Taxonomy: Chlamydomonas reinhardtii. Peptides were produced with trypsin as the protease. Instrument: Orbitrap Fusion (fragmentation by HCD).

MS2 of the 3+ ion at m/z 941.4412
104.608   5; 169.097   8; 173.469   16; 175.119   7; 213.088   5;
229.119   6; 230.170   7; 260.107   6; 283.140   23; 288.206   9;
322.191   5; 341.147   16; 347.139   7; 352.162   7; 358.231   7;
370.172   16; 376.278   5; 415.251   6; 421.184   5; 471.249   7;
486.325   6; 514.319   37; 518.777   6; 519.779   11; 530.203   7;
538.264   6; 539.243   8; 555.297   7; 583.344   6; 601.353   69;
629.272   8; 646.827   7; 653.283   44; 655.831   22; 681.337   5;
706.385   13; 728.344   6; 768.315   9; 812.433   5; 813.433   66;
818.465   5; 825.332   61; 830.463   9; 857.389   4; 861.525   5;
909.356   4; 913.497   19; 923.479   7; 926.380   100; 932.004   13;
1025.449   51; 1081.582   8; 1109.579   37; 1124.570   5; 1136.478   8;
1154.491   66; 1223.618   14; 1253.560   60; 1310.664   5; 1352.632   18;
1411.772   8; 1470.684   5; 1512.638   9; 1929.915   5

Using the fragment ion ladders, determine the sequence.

The precursor sits at m/z 941.4412 with charge 3+, so the neutral mass is 2821.302 Da.

Take water plus a proton (19.018) as the start and read the y series from the C-terminus:
y1 175.119: +156.101 = R
y2 322.191: +147.072 = F
y4 539.243: +217.052 = a gap consistent with C(+57.02) + G
y5 653.283: +114.040 = N
y6 768.315: +115.032 = D
y7 825.332: +57.017 = G
y8 926.380: +101.048 = T
y9 1025.449: +99.069 = V
y10 1154.491: +129.042 = E
y11 1253.560: +99.069 = V
y12 1352.632: +99.072 = V
Mass difference, last y ion to MH+: 1469.68 = a stretch of undetermined residues

Here is the b series, read from the N-terminus and starting from a proton (1.007):
b1 358.231: +357.224 = Q with the terminal +229.16
b2 415.251: +57.020 = G
b3 514.319: +99.068 = V
b4 601.353: +87.034 = S
b6 813.433: +212.080 = a gap consistent with D + P
b ion 1109.579: +296.146 = a stretch of undetermined residues
b ion 1223.618: +114.039 = N
b ion 1310.664: +87.046 = S
b ion 1470.684: +160.020 = C(+57.02)

These steps get as far as [+229.1629]-QGVS[212.080][296.146]NSC[+57.0215]VVEVTGDN[217.052]FR, leaving the gaps open.

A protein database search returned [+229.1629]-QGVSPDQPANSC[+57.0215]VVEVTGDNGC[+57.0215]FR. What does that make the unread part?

212.080: PD, 212.080 by calculation
296.146: QPA, 296.148 by calculation
217.052: GC[+57.0215], 217.052 by calculation
Total: 2821.296 Da calculated, 2821.302 Da from the precursor.

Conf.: very high, 99%
Identified fragments:
- 926.380: y8
- 601.353: b4
- 1154.491: y10
- 813.433: b6
- 825.332: y7
- 1253.560: y11
- 1025.449: y9
- 653.283: y5
- 1109.579: b9
- 514.319: b3
- 283.140: internal-PAN
- 1352.632: y12
- 370.172: internal-PANS
- 341.147: internal-PDQ
- 1223.618: b10
- 768.315: y6
- 539.243: y4
- 1081.582: a9
- 629.272: internal-PANSC[+57.0215]V
- 169.097: internal-PA
- 1136.478: y10-18
- 230.170: whole tag
- 358.231: b1
- 175.119: y1
- 923.479: b7-18
- 347.139: internal-SC[+57.0215]V
- 530.203: internal-PANSC[+57.0215]
- 260.107: internal-C[+57.0215]V
- 486.325: a3
- 415.251: b2
- 229.119: internal-VE
- 583.344: b4-18
- 213.088: internal-PD
- 1470.684: b12
- 322.191: y2
- 1310.664: b11
- 909.356: y8-17